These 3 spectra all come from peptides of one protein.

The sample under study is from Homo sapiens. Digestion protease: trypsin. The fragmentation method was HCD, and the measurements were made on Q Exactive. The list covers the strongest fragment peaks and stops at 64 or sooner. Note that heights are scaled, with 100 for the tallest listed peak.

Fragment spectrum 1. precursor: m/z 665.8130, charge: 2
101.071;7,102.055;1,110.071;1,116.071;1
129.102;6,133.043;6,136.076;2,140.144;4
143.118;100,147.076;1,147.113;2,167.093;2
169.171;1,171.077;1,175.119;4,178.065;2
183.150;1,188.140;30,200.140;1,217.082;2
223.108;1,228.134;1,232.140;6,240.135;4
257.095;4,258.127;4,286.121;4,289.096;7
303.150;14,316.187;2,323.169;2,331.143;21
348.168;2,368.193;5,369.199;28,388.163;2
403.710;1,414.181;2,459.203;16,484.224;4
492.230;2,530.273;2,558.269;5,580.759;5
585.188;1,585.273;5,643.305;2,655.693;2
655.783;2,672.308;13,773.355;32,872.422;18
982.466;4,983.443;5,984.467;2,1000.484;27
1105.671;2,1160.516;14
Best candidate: [+57.0215]-LC[+57.0215]QVTSTDHGR, fairly confident
Labelled peaks: 101.07: imm. Q; 110.07: imm. H; 133.04: imm. C(cam); 143.12: a1+; 175.12: y1+; 200.14: internal-QV-CO; 217.08: internal-TD; 228.13: internal-QV; 232.14: y2+; 289.10: internal-C[+57.0215]Q; 303.15: a2+; 331.14: b2+; 369.20: y3+; 388.16: internal-C[+57.0215]QV; 459.20: b3+; 484.22: y4+; 492.23: y9-NH3++; 530.27: a4+; 558.27: b4+; 580.76: y10++; 585.27: y5+; 672.31: y6+; 773.36: y7+; 872.42: y8+; 982.47: y9-H2O+; 983.44: y9-NH3+; 1000.48: y9+; 1160.52: y10+

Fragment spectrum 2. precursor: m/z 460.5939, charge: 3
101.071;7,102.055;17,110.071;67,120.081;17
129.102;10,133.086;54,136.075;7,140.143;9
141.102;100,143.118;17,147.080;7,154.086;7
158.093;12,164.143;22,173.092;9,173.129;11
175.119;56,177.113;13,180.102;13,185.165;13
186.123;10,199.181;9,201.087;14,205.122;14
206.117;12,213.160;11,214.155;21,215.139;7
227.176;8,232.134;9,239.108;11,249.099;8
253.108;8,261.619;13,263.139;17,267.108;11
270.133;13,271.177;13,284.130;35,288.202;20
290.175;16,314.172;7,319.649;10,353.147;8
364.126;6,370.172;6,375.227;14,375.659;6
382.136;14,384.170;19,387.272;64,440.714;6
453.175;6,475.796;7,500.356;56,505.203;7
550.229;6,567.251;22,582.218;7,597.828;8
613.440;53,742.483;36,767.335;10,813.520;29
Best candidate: [+57.0215]-KDEHAELIVLR, fairly confident
Labelled peaks: 102.06: imm. E; 110.07: imm. H; 158.09: y1-NH3+; 173.09: internal-AE-CO; 175.12: y1+; 185.17: internal-IV-CO; 186.12: b1+; 199.18: internal-LI-CO; 201.09: internal-AE; 213.16: internal-IV; 227.18: internal-LI; 249.10: internal-EH-H2O; 267.11: internal-EH; 271.18: y2-NH3+; 284.13: b4++; 288.20: y2+; 314.17: internal-AEL; 319.65: b5++; 364.13: internal-DEH-H2O; 375.66: b6-NH3++; 382.14: internal-DEH; 384.17: b6++; 387.27: y3+; 440.71: b7++; 453.18: internal-DEHA; 475.80: y8++; 500.36: y4+; 550.23: b4-NH3+; 567.25: b4+; 597.83: y10++; 613.44: y5+; 742.48: y6+; 767.34: b6+; 813.52: y7+

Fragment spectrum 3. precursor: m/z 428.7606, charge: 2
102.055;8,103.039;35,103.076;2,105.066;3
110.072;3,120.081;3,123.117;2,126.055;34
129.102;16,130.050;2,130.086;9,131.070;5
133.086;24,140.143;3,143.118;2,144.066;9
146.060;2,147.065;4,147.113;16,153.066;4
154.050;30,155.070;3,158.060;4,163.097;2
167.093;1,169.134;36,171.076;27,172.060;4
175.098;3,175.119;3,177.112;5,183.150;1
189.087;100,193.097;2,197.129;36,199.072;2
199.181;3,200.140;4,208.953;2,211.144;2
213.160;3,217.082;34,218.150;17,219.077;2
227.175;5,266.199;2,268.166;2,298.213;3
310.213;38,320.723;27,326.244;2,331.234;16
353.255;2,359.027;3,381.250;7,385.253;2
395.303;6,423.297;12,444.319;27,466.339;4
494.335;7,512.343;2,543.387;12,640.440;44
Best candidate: SEPVLLAK, confident
Labelled peaks: 102.06: imm. E; 129.10: y1-H2O+; 130.09: y1-NH3+; 147.11: y1+; 169.13: internal-PV-CO; 189.09: a2+; 197.13: internal-PV; 199.07: b2-H2O+; 199.18: internal-LL-CO; 200.14: y2-H2O+; 213.16: internal-VL; 217.08: b2+; 218.15: y2+; 227.18: internal-LL; 298.21: internal-LLA; 310.21: internal-PVL; 320.72: y6++; 326.24: internal-VLL; 331.23: y3+; 423.30: internal-PVLL; 444.32: y4+; 494.34: internal-PVLLA; 543.39: y5+; 640.44: y6+

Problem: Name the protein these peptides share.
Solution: Sialidase-2 (NEU2, Q9Y3R4).

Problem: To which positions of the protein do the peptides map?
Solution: KDEHAELIVLR (45-55), LCQVTSTDHGR (124-134), SEPVLLAK (322-329).

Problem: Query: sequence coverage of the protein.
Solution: 30 of 380 amino acid residues (8%).